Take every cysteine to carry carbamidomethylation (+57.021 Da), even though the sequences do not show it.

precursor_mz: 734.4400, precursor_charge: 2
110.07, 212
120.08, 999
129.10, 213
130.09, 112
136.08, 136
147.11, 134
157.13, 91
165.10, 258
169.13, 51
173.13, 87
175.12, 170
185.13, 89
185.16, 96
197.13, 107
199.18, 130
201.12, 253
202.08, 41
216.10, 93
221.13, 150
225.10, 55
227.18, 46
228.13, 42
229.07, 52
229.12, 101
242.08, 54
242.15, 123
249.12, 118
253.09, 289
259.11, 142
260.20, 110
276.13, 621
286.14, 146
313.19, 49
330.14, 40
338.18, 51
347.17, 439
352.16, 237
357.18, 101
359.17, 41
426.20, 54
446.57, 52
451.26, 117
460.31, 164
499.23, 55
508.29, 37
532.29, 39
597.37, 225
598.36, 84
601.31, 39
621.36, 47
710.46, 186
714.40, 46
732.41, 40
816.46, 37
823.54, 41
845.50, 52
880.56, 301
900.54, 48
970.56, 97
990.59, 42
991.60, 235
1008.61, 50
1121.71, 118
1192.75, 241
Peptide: FQALQGIIHSILK
Match confidence: very high, 99%
PTMs: none
Calculated monoisotopic mass: 1466.8609 Da
Mass error: +3.1 ppm
Cleavages seen: 10 of 12
Protein match: Anthrax toxin receptor 1 (ANTXR1, Q9H6X2)
Organism: Homo sapiens
Observed mass: 1466.865 Da
Marked peaks: immonium F (120.08); b2 (276.13); b3 (347.17); y8 (880.56); internal SI (201.12); y11 (1192.75); y9-NH3 (991.60); y5 (597.37); y1-H2O (129.10); immonium H (110.07); y6 (710.46); y4 (460.31); b2-NH3 (259.11); y1 (147.11); internal II-CO (199.18); internal LQ (242.15); y10 (1121.71); internal IIHS (451.26); y1-NH3 (130.09); y2 (260.20); internal AL-CO (157.13); internal AL (185.13); internal SI-CO (173.13); internal HS (225.10); internal IHS (338.18); y9 (1008.61); internal QAL (313.19); internal II (227.18); y7 (823.54); b3-NH3 (330.14)

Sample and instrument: The sample was obtained from Homo sapiens. Note that fragmentation was by HCD.